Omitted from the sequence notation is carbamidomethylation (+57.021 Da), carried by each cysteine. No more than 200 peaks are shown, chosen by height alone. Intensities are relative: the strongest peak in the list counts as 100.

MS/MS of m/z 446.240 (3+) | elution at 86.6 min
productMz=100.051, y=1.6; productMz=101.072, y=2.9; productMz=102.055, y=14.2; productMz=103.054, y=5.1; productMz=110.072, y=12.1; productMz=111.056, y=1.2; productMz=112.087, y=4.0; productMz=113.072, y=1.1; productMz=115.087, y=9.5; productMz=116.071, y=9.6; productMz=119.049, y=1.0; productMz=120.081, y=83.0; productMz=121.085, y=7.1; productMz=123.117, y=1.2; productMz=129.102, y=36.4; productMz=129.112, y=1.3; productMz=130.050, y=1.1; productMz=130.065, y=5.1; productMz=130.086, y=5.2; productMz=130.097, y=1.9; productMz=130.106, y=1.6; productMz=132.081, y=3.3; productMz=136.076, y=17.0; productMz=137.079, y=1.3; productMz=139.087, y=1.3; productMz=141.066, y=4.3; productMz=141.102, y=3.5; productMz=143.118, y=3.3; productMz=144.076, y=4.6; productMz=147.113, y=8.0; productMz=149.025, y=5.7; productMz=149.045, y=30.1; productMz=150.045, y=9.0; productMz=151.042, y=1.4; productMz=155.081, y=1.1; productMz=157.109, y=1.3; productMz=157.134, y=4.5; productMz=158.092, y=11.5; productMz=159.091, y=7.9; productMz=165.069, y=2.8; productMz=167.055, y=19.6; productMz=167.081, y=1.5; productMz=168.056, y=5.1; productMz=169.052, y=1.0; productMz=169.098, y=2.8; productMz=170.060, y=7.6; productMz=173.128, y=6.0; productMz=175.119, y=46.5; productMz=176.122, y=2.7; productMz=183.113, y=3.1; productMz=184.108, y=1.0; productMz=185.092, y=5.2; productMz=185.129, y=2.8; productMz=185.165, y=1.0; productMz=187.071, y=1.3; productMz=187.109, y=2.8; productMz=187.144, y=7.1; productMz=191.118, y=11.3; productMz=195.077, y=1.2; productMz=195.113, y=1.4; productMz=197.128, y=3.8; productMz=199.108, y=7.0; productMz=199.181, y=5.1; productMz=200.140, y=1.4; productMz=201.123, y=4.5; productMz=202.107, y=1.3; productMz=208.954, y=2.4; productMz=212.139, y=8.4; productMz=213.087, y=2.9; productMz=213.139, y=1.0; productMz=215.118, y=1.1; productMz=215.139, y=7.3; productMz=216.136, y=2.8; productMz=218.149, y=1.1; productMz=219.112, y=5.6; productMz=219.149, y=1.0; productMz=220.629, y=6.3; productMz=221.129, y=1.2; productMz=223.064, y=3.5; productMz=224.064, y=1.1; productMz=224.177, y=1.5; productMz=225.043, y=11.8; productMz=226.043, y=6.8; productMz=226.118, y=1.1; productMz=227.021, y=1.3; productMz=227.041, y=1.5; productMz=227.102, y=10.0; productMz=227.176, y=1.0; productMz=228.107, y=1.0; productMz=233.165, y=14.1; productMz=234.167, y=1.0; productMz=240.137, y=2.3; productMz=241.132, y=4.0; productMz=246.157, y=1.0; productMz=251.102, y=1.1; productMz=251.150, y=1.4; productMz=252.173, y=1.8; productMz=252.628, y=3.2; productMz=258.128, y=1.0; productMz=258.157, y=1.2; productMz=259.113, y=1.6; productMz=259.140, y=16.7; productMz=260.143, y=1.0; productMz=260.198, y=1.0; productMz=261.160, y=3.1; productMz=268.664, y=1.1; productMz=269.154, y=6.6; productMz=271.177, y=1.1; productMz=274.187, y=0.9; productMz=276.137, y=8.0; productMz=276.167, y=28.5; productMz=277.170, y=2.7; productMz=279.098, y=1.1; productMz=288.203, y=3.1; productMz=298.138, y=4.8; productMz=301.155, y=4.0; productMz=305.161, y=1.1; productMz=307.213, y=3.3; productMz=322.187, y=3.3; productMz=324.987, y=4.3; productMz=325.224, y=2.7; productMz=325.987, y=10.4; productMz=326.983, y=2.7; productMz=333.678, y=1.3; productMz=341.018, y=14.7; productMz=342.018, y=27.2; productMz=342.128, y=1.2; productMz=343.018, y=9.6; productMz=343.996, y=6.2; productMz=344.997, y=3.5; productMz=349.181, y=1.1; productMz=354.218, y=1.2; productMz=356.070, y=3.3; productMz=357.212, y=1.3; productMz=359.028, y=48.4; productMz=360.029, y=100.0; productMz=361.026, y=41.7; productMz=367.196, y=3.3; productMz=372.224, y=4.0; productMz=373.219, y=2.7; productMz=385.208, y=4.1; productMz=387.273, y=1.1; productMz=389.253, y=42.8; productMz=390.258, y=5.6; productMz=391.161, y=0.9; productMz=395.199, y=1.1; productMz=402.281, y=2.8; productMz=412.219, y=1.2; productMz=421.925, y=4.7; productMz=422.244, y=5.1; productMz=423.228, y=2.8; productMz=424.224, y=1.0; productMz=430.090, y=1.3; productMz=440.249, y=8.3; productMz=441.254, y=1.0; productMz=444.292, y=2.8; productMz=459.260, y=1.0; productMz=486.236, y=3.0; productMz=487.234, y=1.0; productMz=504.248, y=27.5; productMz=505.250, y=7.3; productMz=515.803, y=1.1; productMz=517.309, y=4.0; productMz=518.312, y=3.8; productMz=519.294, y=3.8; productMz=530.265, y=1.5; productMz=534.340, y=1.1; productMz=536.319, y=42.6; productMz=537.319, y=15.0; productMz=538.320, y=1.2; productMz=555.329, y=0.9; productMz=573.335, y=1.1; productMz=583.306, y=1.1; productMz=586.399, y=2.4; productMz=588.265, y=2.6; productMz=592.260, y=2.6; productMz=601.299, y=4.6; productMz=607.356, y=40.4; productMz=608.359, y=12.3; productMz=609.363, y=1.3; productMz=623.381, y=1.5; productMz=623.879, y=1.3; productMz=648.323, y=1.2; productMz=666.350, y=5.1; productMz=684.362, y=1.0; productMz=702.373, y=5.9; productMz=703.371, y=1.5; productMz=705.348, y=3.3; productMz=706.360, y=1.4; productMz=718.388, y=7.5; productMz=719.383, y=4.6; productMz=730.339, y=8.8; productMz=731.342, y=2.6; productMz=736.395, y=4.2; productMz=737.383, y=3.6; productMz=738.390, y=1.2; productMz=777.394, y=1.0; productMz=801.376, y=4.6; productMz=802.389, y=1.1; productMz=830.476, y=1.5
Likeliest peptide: M(ox)KIDPEAFITR - very likely
Chemical formula: C59H97N15O18S | Matched intensity: 40% | Cleavages seen: 9 of 10 | Source protein: Stalled ribosome sensor GCN1 (GCN1, Q92616) | Position in protein: 694-704 | Order not shown by the fragments: M1-K2
Peak annotations: 102.055 immonium E; 112.087 immonium R-NH3; 120.081 immonium F; 121.085 immonium F M+1; 129.112 immonium R; 157.109 y1-H2O; 158.092 y1-NH3; 175.119 y1; 176.122 y1 M+1; 195.113 b3²⁺; 212.139 b2-CH4SO; 252.628 b4²⁺; 258.128 b2-H2O; 258.157 y2-H2O; 259.113 b2-NH3; 259.140 y2-NH3; 260.143 y2-NH3 M+1; 268.664 y4²⁺; 276.137 b2; 276.167 y2; 277.170 y2 M+1; 298.138 internal PEA; 301.155 b5²⁺; 325.224 b3-CH4SO; 342.128 internal DPE; 357.212 internal KID; 372.224 y3-NH3; 389.253 y3; 390.258 y3 M+1; 440.249 b4-CH4SO; 441.254 b4-CH4SO M+1; 486.236 b4-H2O; 487.234 b4-H2O M+1; 504.248 b4; 505.250 b4 M+1; 518.312 y4-H2O; 519.294 y4-NH3; 536.319 y4; 537.319 y4 M+1; 538.320 y4 M+2; 601.299 b5; 607.356 y5; 608.359 y5 M+1; 609.363 y5 M+2; 666.350 b6-CH4SO; 718.388 y6-H2O; 730.339 b6; 731.342 b6 M+1; 736.395 y6; 737.383 b7-CH4SO; 738.390 b7-CH4SO M+1; 801.376 b7

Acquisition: The origin of the sample is Homo sapiens. Conditions of this sample: material: primary fibroblasts; treatment: untreated control; extract: cytoplasmic fraction; method: LC-MS/MS data-dependent, Q Exactive, label-free. Cleavage enzyme: trypsin. Fragmented by HCD.